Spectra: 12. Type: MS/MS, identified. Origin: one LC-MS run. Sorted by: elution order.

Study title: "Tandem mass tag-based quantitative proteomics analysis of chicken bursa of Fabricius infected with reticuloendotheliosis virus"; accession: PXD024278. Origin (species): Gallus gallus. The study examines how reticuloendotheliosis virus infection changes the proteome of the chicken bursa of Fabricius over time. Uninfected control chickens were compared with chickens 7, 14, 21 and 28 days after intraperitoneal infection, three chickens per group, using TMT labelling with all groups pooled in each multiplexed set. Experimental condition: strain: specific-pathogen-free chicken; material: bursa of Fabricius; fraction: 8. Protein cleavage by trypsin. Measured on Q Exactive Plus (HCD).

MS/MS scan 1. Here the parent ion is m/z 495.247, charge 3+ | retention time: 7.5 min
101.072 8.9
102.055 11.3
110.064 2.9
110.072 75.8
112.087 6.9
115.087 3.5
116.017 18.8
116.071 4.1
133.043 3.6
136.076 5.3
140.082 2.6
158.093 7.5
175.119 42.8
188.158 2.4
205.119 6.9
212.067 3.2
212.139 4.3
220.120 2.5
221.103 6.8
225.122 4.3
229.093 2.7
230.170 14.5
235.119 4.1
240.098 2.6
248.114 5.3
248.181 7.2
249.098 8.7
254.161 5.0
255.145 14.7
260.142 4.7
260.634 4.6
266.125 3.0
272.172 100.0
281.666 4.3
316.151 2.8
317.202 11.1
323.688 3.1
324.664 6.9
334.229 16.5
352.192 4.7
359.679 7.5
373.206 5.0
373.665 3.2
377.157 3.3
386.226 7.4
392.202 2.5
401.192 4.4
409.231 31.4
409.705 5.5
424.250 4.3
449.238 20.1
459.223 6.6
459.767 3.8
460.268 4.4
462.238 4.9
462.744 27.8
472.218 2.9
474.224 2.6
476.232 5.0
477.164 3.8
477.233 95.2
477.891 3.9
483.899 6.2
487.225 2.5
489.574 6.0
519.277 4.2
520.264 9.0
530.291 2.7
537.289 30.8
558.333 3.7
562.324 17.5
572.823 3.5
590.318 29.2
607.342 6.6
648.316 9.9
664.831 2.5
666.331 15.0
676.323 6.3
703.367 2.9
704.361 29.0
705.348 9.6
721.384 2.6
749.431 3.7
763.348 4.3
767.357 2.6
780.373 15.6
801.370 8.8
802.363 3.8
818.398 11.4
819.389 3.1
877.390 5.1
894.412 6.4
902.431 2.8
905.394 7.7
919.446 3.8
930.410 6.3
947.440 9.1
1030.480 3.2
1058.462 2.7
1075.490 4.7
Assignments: {"Q immonium": 101.07, "E immonium": 102.06, "H immonium": 110.07, "R-NH3 immonium": 112.09, "C(cam) immonium": 133.04, "y1-NH3+": 158.09, "y1+": 175.12, "y3++": 205.12, "int(NN)": 229.09, "intact tag": 230.17, "int(HP)": 235.12, "y2-H2O+": 254.16, "y2-NH3+": 255.15, "y4-NH3++": 260.63, "int(QH)": 266.13, "y2+": 272.17, "b1+": 317.20, "y5-H2O++": 324.66, "y3-NH3+": 392.20, "y3+": 409.23, "a2+": 449.24, "b2-H2O+": 459.22, "b2+": 477.23, "precursor-NH3+++": 489.57, "y4-H2O+": 519.28, "y4-NH3+": 520.26, "y4+": 537.29, "a3+": 562.32, "b3+": 590.32, "y5-H2O+": 648.32, "y5+": 666.33, "b4+": 704.36, "y6-NH3+": 763.35, "y6+": 780.37, "b5-NH3+": 801.37, "b5+": 818.40, "y7-NH3+": 877.39, "y7+": 894.41, "a6+": 919.45, "b6-NH3+": 930.41, "b6+": 947.44}
Best hit: [TMT6plex]-SC[Carbamidomethyl]LNNEQHPR, probability 99%
PTMs: a TMT 6/10/11-plex tag on the N-terminus and carbamidomethylation on C2 | Chemical formula: C57[13C]4H99N20[15N]O20S | Observed mass: 1482.719 Da | Order taken from the database: none

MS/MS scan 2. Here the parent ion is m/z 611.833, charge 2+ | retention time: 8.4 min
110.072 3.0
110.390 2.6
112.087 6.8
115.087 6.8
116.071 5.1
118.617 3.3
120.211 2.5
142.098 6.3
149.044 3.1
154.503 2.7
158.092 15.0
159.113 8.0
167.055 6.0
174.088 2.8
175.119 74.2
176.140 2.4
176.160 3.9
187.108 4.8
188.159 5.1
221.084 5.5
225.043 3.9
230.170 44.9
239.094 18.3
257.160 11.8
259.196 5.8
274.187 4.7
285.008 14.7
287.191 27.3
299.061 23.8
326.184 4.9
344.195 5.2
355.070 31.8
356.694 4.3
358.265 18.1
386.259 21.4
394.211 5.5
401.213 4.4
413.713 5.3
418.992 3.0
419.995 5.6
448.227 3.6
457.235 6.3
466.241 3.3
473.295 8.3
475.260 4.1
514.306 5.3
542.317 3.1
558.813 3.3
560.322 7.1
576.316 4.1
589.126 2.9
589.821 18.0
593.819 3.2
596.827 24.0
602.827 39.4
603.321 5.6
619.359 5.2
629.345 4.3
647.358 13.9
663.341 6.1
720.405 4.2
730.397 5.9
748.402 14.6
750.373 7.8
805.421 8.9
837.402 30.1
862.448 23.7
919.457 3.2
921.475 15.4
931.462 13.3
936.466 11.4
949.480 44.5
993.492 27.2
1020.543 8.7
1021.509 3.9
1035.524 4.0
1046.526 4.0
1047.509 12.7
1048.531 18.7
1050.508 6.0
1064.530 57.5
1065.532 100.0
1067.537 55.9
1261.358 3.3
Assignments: {"R-NH3 immonium": 112.09, "y1-NH3+": 158.09, "int(VS-CO)": 159.11, "y1+": 175.12, "int(VS)": 187.11, "intact tag": 230.17, "y2-NH3+": 257.16, "a1+": 259.20, "y2+": 274.19, "b1+": 287.19, "y3-NH3+": 344.20, "a2+": 358.27, "b2+": 386.26, "y4-NH3+": 401.21, "b3+": 473.30, "y5+": 475.26, "b4-H2O+": 542.32, "b4+": 560.32, "y6+": 576.32, "precursor-H2O++": 602.83, "precursor-NH3++": 603.32, "a5+": 619.36, "b5-H2O+": 629.35, "b5+": 647.36, "y7+": 663.34, "a6+": 720.41, "b6-H2O+": 730.40, "b6+": 748.40, "y8+": 750.37, "b7+": 805.42, "y9+": 837.40, "b8+": 862.45, "y10-NH3+": 919.46, "b9-H2O+": 931.46, "y10+": 936.47, "b9+": 949.48, "b10+": 1048.53}
Best hit: [TMT6plex]-GVSSSTGGSVR, probability 99%
PTMs: a TMT 6/10/11-plex tag on the N-terminus | Chemical formula: C46[13C]4H88N15[15N]O19 | Observed mass: 1221.651 Da | Order taken from the database: none

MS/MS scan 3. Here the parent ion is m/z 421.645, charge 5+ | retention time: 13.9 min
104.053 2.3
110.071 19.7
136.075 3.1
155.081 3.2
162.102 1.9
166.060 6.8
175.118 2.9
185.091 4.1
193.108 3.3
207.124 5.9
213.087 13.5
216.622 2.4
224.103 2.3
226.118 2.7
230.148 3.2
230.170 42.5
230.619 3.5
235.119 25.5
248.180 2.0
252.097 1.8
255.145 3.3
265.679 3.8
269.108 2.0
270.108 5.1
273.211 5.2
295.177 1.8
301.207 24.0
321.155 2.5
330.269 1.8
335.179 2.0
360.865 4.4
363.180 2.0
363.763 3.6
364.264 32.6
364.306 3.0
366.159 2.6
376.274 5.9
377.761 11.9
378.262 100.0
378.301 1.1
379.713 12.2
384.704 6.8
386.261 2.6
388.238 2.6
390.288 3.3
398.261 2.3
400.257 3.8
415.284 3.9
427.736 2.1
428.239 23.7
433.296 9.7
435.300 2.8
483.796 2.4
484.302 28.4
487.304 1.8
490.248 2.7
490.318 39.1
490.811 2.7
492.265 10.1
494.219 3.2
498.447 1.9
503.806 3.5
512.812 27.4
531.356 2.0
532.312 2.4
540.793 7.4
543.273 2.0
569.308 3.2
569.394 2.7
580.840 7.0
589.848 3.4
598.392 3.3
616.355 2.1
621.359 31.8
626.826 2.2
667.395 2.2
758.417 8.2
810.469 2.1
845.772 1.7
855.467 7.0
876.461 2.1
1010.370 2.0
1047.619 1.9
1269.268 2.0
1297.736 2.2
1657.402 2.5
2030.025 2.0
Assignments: {"M immonium": 104.05, "H immonium": 110.07, "int(GP)": 155.08, "int(PD-CO)": 185.09, "int(PH-CO)": 207.12, "int(PD)": 213.09, "int(PGA)": 226.12, "intact tag": 230.17, "int(PH)": 235.12, "int(HM)": 269.11, "int(PDG)": 270.11, "a1+": 273.21, "b1+": 301.21, "y9+++": 360.87, "int(PHM)": 366.16, "y1+": 376.27, "b3++": 378.26, "y5++": 379.71, "b2+": 398.26, "y2-H2O+": 415.28, "y6++": 428.24, "y2+": 433.30, "b5++": 484.30, "y3+": 490.32, "y8++": 492.27, "b6-H2O++": 503.81, "b6++": 512.81, "y9++": 540.79, "y10++": 569.31, "b8-H2O++": 580.84, "b8++": 589.85, "y4+": 621.36, "int(PK[TMT6plex]PD)": 667.40, "y5+": 758.42, "y6+": 855.47}
Best hit: [TMT6plex]-APK[TMT6plex]PDGPGAPHMGGK[TMT6plex], probability 99%
PTMs: a TMT 6/10/11-plex tag on the N-terminus, a TMT 6/10/11-plex tag on K3 and a TMT 6/10/11-plex tag on K15 | Chemical formula: C85[13C]12H157N22[15N]3O24S | Observed mass: 2103.189 Da | Order taken from the database: P4-D5

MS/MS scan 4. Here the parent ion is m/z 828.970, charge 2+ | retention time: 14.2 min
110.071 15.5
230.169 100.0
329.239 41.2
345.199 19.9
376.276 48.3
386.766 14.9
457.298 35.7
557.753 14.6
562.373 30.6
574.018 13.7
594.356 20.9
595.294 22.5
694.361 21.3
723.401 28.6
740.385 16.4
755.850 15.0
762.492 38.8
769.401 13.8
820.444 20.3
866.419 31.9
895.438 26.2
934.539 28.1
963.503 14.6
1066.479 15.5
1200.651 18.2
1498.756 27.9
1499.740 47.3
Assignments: {"H immonium": 110.07, "intact tag": 230.17, "b1+": 329.24, "y1+": 376.28, "b2+": 457.30, "y3+": 562.37, "b3+": 594.36, "b4+": 723.40, "y5+": 762.49, "b6+": 895.44, "y7+": 934.54, "y9+": 1200.65}
Best hit: [TMT6plex]-VQHEGDSISVK[TMT6plex], probability 99%
PTMs: a TMT 6/10/11-plex tag on the N-terminus and a TMT 6/10/11-plex tag on K11 | Chemical formula: C66[13C]8H123N17[15N]2O23 | Observed mass: 1655.925 Da | Order taken from the database: G5-D6, S7-I8, S9-V10

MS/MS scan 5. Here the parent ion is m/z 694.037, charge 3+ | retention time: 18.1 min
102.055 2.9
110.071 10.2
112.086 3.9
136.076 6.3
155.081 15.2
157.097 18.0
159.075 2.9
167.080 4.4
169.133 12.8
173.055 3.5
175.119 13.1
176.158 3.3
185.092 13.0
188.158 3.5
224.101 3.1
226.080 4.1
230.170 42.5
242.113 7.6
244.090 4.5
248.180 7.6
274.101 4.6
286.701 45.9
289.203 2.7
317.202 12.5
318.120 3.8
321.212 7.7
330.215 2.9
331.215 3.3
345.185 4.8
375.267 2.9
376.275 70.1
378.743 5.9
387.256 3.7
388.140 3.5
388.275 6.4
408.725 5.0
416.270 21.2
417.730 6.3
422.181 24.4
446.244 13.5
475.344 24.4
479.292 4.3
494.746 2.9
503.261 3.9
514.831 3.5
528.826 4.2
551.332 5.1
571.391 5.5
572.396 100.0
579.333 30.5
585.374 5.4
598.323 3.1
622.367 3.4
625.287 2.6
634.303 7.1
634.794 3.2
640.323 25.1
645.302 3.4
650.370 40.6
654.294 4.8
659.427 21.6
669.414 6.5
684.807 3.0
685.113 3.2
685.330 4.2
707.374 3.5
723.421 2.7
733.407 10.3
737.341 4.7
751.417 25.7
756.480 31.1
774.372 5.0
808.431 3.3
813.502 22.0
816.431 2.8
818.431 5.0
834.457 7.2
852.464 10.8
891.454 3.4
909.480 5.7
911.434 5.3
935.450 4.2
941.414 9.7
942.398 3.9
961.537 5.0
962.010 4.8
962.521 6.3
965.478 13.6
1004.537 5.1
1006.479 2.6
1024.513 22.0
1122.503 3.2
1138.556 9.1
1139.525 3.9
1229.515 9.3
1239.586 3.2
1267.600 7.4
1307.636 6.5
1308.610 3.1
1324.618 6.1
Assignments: {"E immonium": 102.06, "Y immonium": 136.08, "int(GP)": 155.08, "int(PS-CO)": 157.10, "int(TG)": 159.08, "int(PS-H2O)": 167.08, "int(GD)": 173.06, "int(PS)": 185.09, "int(GPS-H2O)": 224.10, "int(NE-H2O)": 226.08, "intact tag": 230.17, "int(GPS)": 242.11, "int(NE)": 244.09, "int(TGD)": 274.10, "y3++": 286.70, "a1+": 289.20, "b1+": 317.20, "y4-H2O++": 321.21, "y4++": 330.22, "y1+": 376.28, "y5++": 378.74, "a2+": 388.28, "b2+": 416.27, "y2+": 475.34, "a3+": 551.33, "y3+": 572.40, "b3+": 579.33, "b4+": 650.37, "y4+": 659.43, "a5+": 723.42, "b5-H2O+": 733.41, "b5+": 751.42, "y5+": 756.48, "y6+": 813.50, "b6-H2O+": 834.46, "b6+": 852.46, "b7+": 909.48, "b8+": 1024.51, "b9+": 1138.56, "b10+": 1267.60, "b11+": 1324.62}
Best hit: [TMT6plex]-SVYATTGDNEGPSPVK[TMT6plex], probability 99%
PTMs: a TMT 6/10/11-plex tag on the N-terminus and a TMT 6/10/11-plex tag on K16 | Chemical formula: C85[13C]8H148N20[15N]2O31 | Observed mass: 2079.089 Da | Order taken from the database: none

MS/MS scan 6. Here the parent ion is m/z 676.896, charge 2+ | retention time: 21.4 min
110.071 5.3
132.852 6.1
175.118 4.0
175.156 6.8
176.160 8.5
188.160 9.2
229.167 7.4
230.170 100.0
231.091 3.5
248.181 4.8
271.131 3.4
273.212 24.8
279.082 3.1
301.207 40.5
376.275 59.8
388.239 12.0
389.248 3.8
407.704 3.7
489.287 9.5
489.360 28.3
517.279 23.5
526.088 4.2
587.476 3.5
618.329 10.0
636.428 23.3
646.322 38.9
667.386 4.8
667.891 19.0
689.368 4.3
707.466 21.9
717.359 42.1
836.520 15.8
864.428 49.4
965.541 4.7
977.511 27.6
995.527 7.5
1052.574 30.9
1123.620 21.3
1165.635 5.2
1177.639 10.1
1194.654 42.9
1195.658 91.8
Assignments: {"intact tag": 230.17, "a1+": 273.21, "b1+": 301.21, "y1+": 376.28, "b2+": 388.24, "a3+": 489.29, "y2+": 489.36, "b3+": 517.28, "a4+": 618.33, "y3+": 636.43, "b4+": 646.32, "precursor-H2O++": 667.89, "a5+": 689.37, "y4+": 707.47, "b5+": 717.36, "b6+": 864.43, "y6+": 965.54, "b7+": 977.51, "y7+": 1052.57}
Best hit: [TMT6plex]-ASEEAFLK[TMT6plex], probability 99%
PTMs: a TMT 6/10/11-plex tag on the N-terminus and a TMT 6/10/11-plex tag on K8 | Chemical formula: C56[13C]8H103N11[15N]2O18 | Observed mass: 1351.777 Da | Order taken from the database: none

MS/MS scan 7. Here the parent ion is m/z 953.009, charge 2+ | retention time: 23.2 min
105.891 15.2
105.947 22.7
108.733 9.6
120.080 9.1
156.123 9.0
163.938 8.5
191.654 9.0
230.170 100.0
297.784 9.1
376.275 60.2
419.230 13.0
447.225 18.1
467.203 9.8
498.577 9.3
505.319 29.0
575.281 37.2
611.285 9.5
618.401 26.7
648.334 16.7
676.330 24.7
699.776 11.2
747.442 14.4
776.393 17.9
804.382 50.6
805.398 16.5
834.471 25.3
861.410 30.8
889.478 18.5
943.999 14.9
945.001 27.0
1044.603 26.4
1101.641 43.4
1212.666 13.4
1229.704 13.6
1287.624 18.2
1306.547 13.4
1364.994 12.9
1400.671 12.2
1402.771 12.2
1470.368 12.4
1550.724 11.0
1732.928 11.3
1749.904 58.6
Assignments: {"intact tag": 230.17, "y1+": 376.28, "a2+": 419.23, "b2+": 447.23, "y2+": 505.32, "b3+": 575.28, "y3+": 618.40, "a4+": 648.33, "b4+": 676.33, "y4+": 747.44, "a5+": 776.39, "b5+": 804.38, "y5+": 834.47, "b6+": 861.41, "precursor-H2O++": 944.00, "y7+": 1044.60, "y8+": 1101.64, "y9-NH3+": 1212.67, "y9+": 1229.70, "b10+": 1287.62}
Best hit: [TMT6plex]-GC[Carbamidomethyl]QTQGPLSELEK[TMT6plex], probability 99%
PTMs: a TMT 6/10/11-plex tag on the N-terminus, carbamidomethylation on C2 and a TMT 6/10/11-plex tag on K13 | Chemical formula: C75[13C]8H139N19[15N]2O27S | Observed mass: 1904.003 Da | Order taken from the database: G1-C2, P7-L8

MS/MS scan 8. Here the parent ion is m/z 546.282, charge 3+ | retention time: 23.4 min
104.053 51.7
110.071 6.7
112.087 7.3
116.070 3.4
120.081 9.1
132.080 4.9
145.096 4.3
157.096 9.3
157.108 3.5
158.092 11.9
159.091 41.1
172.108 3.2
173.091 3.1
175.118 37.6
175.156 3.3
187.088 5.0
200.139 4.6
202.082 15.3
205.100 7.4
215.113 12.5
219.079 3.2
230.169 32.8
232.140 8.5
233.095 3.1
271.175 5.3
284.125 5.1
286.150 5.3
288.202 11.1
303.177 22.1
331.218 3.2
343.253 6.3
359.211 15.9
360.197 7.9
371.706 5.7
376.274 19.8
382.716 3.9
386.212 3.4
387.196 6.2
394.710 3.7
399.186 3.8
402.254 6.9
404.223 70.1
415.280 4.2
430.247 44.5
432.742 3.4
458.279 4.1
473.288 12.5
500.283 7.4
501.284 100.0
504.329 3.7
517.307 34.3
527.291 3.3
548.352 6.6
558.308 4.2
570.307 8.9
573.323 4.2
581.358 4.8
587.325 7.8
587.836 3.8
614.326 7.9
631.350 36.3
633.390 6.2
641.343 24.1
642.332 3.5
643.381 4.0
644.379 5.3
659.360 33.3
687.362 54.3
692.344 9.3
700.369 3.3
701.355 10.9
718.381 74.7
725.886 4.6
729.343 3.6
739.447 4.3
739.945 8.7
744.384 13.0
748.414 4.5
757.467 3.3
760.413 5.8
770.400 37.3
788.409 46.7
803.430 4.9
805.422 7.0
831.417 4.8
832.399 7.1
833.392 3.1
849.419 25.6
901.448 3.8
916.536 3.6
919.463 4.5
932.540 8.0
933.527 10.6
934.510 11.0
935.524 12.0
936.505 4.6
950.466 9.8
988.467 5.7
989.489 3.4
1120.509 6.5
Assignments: {"M immonium": 104.05, "R-NH3 immonium": 112.09, "int(TA-CO)": 145.10, "y1-H2O+": 157.11, "y1-NH3+": 158.09, "W immonium": 159.09, "int(TA)": 173.09, "y1+": 175.12, "int(SN)": 202.08, "int(TM-CO)": 205.10, "y2-NH3+": 215.11, "int(MS)": 219.08, "intact tag": 230.17, "y2+": 232.14, "int(TM)": 233.10, "y3-NH3+": 286.15, "y3+": 303.18, "a1+": 331.22, "b1+": 359.21, "y4-H2O+": 386.21, "y4-NH3+": 387.20, "a2+": 402.25, "y4+": 404.22, "b2+": 430.25, "a3+": 473.29, "y5-NH3+": 500.28, "b3+": 501.28, "y5+": 517.31, "y6-NH3+": 614.33, "y6+": 631.35, "b4+": 687.36, "y7-H2O+": 700.37, "y7-NH3+": 701.36, "y7+": 718.38, "a5+": 760.41, "b5-H2O+": 770.40, "b5+": 788.41, "y8-H2O+": 831.42, "y8-NH3+": 832.40, "y8+": 849.42, "b6-H2O+": 901.45, "y9+": 950.47, "b7-H2O+": 988.47}
Best hit: [TMT6plex]-EAAWTMSNITAGR, probability 99%
PTMs: a TMT 6/10/11-plex tag on the N-terminus | Chemical formula: C67[13C]4H114N19[15N]O22S | Observed mass: 1635.824 Da | Order taken from the database: none

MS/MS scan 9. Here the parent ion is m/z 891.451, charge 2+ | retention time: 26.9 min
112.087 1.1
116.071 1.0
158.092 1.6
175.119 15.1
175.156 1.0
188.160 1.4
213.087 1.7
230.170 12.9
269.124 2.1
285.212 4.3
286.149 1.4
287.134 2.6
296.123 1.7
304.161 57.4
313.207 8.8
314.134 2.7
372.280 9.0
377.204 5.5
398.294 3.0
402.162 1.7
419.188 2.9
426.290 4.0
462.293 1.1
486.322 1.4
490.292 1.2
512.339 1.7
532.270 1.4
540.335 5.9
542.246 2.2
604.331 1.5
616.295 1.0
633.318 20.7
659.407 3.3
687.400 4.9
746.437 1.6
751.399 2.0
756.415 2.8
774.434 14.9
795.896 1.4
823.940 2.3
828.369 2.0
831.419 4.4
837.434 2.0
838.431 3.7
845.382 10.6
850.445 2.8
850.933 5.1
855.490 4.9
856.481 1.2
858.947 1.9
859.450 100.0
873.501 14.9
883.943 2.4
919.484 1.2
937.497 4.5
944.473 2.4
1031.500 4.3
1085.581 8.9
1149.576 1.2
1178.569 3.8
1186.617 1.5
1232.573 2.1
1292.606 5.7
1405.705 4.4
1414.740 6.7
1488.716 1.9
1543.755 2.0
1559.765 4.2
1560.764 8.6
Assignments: {"R-NH3 immonium": 112.09, "y1-NH3+": 158.09, "y1+": 175.12, "intact tag": 230.17, "y2-H2O+": 286.15, "y2-NH3+": 287.13, "int(PDT-H2O)": 296.12, "y2+": 304.16, "int(PDT)": 314.13, "b1+": 377.20, "y3-NH3+": 402.16, "y3+": 419.19, "b2-CH4SO+": 426.29, "a2+": 462.29, "b2+": 490.29, "y4+": 532.27, "b3-CH4SO+": 540.34, "int(PDTID)": 542.25, "b3+": 604.33, "y5-NH3+": 616.30, "y5+": 633.32, "b4-CH4SO+": 687.40, "b4+": 751.40, "b5-CH4SO+": 774.43, "y7-NH3+": 828.37, "b5+": 838.43, "precursor-CH4SO++": 859.45, "b6-CH4SO+": 873.50, "b6-H2O+": 919.48, "b6+": 937.50, "y8+": 944.47, "y9+": 1031.50, "b8-CH4SO+": 1085.58, "b8+": 1149.58, "y10+": 1178.57, "y11+": 1292.61, "y12+": 1405.71, "b11-CH4SO+": 1414.74}
Best hit: [TMT6plex]-M[Oxidation]INFSVPDTIDER, probability 99%
PTMs: a TMT 6/10/11-plex tag on the N-terminus and oxidation on M1 | Chemical formula: C74[13C]4H125N18[15N]O26S | Observed mass: 1780.887 Da | Order taken from the database: P7-D8

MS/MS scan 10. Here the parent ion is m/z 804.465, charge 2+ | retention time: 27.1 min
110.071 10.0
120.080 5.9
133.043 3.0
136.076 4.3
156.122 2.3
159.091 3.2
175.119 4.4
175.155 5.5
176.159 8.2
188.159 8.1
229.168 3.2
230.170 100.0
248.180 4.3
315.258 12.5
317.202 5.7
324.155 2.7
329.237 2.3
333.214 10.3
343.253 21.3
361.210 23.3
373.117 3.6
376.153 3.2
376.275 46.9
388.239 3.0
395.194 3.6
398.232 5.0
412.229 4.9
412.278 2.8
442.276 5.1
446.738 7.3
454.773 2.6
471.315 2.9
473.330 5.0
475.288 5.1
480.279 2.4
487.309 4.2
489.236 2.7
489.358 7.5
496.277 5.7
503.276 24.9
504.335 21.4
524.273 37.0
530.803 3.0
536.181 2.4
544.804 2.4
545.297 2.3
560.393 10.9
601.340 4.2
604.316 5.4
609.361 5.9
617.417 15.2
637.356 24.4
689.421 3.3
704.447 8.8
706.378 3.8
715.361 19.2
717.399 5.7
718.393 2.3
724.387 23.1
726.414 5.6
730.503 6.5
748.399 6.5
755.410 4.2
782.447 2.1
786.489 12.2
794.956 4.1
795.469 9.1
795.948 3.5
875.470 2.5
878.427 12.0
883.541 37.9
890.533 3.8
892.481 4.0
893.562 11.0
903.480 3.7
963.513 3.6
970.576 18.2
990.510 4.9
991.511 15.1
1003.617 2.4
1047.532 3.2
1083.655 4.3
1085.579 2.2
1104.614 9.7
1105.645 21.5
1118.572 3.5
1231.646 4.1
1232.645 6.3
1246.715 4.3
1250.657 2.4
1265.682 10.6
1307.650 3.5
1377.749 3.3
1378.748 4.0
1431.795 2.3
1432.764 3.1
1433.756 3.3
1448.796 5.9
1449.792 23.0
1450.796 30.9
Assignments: {"C(cam) immonium": 133.04, "Y immonium": 136.08, "intact tag": 230.17, "a1+": 315.26, "b1+": 343.25, "int(C[Carbamidomethyl]PD)": 373.12, "int(PDY)": 376.15, "y1+": 376.28, "a2+": 475.29, "y2-NH3+": 487.31, "int(PDYI)": 489.24, "y6-NH3++": 496.28, "b2+": 503.28, "y2+": 504.34, "int(C[Carbamidomethyl]PDY)": 536.18, "y7-NH3++": 544.80, "y3+": 617.42, "b4+": 715.36, "y4+": 730.50, "precursor-H2O++": 795.47, "precursor-NH3++": 795.95, "b5+": 878.43, "y5+": 893.56, "a6+": 963.51, "b6+": 991.51, "y7+": 1105.65, "b8+": 1232.65, "y8+": 1265.68}
Best hit: [TMT6plex]-IC[Carbamidomethyl]PDYIIQK[TMT6plex], probability 99%
PTMs: a TMT 6/10/11-plex tag on the N-terminus, carbamidomethylation on C2 and a TMT 6/10/11-plex tag on K9 | Chemical formula: C68[13C]8H124N14[15N]2O19S | Observed mass: 1606.915 Da | Order taken from the database: P3-D4
Likely co-fragmented peptide: [TMT6plex]-SADTLWSIQK[TMT6plex] (2+, m/z 803.97): b2+ 388.24, b4+ 604.32, y4+ 704.45, b5+ 717.40, y5+ 890.53, b6+ 903.48, b7+ 990.51, y6+ 1003.62, b9+ 1231.65

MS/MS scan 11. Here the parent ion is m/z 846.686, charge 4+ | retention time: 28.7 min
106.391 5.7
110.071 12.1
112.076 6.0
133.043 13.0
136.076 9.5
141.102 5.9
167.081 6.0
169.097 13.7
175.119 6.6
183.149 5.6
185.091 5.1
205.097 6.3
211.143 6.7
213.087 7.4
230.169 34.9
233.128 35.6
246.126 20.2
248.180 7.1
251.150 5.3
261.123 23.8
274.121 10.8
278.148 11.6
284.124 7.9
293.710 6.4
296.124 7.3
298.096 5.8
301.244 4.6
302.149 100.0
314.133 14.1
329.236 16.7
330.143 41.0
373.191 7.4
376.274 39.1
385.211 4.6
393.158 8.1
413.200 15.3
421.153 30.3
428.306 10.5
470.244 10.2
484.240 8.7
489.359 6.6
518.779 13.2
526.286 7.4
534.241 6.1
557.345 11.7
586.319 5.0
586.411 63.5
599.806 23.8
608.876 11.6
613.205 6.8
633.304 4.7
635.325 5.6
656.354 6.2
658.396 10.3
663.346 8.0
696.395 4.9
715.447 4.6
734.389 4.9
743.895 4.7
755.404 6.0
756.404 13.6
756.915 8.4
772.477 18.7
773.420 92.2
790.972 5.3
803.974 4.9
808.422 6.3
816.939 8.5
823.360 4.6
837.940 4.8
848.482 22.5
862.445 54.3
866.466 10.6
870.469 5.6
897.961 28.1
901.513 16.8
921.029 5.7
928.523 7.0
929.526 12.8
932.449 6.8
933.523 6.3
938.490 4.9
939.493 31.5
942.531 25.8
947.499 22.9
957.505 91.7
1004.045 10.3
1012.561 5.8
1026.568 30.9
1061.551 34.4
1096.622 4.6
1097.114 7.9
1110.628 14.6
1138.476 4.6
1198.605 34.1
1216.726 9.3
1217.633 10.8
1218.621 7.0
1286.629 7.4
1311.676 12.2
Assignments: {"H immonium": 110.07, "C(cam) immonium": 133.04, "Y immonium": 136.08, "int(AP-CO)": 141.10, "int(PS-H2O)": 167.08, "int(AP)": 169.10, "int(PI-CO)": 183.15, "int(PS)": 185.09, "int(PI)": 211.14, "int(DP)": 213.09, "intact tag": 230.17, "int(PY-CO)": 233.13, "int(C[Carbamidomethyl]I-CO)": 246.13, "int(IH)": 251.15, "int(PY)": 261.12, "int(C[Carbamidomethyl]I)": 274.12, "int(APD)": 284.12, "y3++": 293.71, "int(TDP-H2O)": 296.12, "int(HC[Carbamidomethyl])": 298.10, "a1+": 301.24, "int(TDP)": 314.13, "b1+": 329.24, "int(C[Carbamidomethyl]IV)": 373.19, "y1+": 376.27, "int(PDTV)": 413.20, "int(PYC[Carbamidomethyl])": 421.15, "b2+": 428.31, "y2+": 489.36, "int(PDTVI)": 526.29, "b3+": 557.35, "y3+": 586.41, "y8++": 599.81, "int(PYC[Carbamidomethyl]IV)": 633.30, "y9++": 656.35, "b4+": 658.40, "int(PDTVIH)": 663.35, "y4+": 715.45, "b5-H2O+": 755.40, "y11++": 756.40, "y5+": 772.48, "b5+": 773.42, "y13++": 862.45, "b6+": 870.47, "y14++": 897.96, "y6+": 901.51, "y15-H2O++": 938.49, "b7-H2O+": 939.49, "y15++": 947.50, "b7+": 957.51, "y16++": 1004.05, "y7+": 1061.55, "y8+": 1198.61, "b9+": 1217.63, "y9+": 1311.68}
Best hit: [TMT6plex]-VVETDPSPYC[Carbamidomethyl]IVAPDTVIHC[Carbamidomethyl]EGEPIK[TMT6plex], probability 99%
PTMs: a TMT 6/10/11-plex tag on the N-terminus, carbamidomethylation on C10, carbamidomethylation on C20 and a TMT 6/10/11-plex tag on K26 | Chemical formula: C144[13C]8H241N33[15N]2O47S2 | Observed mass: 3382.715 Da | Order taken from the database: P8-Y9, P14-D15, T16-V17

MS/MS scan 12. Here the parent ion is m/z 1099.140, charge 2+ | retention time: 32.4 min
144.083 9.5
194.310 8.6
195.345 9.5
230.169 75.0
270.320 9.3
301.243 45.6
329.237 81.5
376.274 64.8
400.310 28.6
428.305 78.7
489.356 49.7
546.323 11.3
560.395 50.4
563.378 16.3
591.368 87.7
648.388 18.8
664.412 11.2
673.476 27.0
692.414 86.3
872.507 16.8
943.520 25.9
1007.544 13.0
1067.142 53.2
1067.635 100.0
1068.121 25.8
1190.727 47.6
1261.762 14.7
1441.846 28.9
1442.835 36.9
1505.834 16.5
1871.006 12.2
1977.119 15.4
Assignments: {"intact tag": 230.17, "a1+": 301.24, "b1+": 329.24, "y1+": 376.27, "a2+": 400.31, "b2+": 428.31, "y2+": 489.36, "y3+": 560.40, "a3+": 563.38, "b3+": 591.37, "y4+": 673.48, "b4+": 692.41, "b6-CH4SO+": 872.51, "b7+": 1007.54, "y9+": 1190.73, "y10+": 1261.76, "y12-CH4SO+": 1441.85, "y12+": 1505.83}
Best hit: [TMT6plex]-VVYTPM[Oxidation]APGSYLIAIK[TMT6plex], probability 99%
PTMs: a TMT 6/10/11-plex tag on the N-terminus, oxidation on M6 and a TMT 6/10/11-plex tag on K16 | Chemical formula: C98[13C]8H171N19[15N]2O26S | Observed mass: 2196.265 Da | Order taken from the database: P5-M6, P8-L12